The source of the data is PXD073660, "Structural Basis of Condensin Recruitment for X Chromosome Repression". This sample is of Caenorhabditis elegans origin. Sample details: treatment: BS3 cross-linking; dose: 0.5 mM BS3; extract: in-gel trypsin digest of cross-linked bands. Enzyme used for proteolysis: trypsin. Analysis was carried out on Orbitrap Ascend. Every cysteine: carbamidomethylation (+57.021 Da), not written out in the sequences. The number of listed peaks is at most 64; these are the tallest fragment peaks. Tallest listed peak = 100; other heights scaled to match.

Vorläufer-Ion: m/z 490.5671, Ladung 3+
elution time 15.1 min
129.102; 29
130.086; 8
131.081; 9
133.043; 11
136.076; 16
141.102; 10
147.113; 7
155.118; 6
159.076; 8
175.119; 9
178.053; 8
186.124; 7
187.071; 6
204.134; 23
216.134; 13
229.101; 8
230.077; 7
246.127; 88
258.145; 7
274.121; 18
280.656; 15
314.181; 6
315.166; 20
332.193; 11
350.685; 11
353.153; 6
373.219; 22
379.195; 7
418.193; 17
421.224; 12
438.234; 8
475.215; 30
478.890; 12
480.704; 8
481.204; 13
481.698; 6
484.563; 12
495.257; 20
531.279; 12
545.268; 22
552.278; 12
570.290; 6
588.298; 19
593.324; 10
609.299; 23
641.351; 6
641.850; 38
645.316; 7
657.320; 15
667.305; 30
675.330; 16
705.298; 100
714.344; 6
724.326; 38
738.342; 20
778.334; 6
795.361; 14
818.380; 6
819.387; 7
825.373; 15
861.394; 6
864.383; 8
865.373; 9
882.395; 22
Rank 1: unassigned